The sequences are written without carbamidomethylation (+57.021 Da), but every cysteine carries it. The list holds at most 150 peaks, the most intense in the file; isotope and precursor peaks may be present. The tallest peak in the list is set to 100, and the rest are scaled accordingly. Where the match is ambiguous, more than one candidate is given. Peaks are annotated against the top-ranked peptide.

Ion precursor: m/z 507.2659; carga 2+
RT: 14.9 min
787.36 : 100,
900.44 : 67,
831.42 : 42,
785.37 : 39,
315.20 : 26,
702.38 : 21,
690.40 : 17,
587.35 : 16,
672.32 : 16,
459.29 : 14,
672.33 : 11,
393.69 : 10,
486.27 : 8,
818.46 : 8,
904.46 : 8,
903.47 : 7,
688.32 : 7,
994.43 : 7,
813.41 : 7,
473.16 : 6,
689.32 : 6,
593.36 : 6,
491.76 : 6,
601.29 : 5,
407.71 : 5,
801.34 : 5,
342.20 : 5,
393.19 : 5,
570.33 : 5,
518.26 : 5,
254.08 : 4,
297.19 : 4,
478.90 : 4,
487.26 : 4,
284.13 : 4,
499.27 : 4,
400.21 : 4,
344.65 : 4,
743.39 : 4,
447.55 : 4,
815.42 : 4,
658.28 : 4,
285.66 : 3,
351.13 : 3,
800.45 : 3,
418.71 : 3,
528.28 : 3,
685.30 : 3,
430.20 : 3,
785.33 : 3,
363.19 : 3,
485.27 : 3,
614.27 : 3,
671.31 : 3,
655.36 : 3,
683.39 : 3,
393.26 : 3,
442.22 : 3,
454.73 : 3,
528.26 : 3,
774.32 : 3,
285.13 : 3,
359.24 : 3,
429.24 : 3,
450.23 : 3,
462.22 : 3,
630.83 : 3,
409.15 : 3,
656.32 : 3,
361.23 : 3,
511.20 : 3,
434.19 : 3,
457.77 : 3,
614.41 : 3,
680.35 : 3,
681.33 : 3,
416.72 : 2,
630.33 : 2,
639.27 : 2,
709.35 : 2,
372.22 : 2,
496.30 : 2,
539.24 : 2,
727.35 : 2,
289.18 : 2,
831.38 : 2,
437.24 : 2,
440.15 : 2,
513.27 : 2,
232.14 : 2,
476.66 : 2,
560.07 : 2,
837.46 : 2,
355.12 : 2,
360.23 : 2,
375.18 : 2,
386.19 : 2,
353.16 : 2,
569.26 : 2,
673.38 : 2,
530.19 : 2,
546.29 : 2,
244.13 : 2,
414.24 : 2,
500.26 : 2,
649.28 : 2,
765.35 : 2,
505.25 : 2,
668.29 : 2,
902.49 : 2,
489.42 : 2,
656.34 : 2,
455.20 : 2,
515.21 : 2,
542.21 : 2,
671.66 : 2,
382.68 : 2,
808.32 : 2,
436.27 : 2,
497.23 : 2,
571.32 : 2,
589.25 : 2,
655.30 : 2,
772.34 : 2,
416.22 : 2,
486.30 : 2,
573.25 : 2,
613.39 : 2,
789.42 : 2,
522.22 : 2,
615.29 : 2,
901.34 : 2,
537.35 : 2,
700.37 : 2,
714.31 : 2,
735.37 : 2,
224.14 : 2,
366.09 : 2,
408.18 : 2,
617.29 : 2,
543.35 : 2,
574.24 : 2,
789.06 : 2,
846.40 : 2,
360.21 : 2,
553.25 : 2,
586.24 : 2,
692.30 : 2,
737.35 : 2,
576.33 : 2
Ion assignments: 315.20 y3; 429.24 y4; 486.27 y5; 601.29 y6; 672.33 y7; 787.36 y8; 900.44 y9; 342.20 b3; 528.26 b5; 297.19 y3-H2O; 655.30 y7-NH3; 442.22 y9-NH3^2; 681.33 b7-H2O
Potential peptides:
1. IIDADGNPAK, confident, 99%
Modified residues: none
Formula: C43H72N12O16
Error: -1.7 ppm
Share of listed intensity explained: 30%
Bond coverage: 7 of 9
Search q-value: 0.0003
Protein match: M16 family peptidase (CCNA_02661, A0A0H3CB39)
Protein positions: 926-935
Organism: Caulobacter vibrioides
Residues whose order the peaks leave open: P8-K10
Probable second peptide in the scan: GGLPPEDAEK [z=2] - 462.22 y4; 688.32 y6; 737.35 b8; 785.37 y7

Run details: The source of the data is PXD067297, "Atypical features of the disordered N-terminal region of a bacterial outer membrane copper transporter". The sample was taken from Caulobacter vibrioides NA1000. Sample details: strain: NA1000; medium: PYE. The peptides come from proteins digested with trypsin. What were the spectra measured on? timsTOF Pro.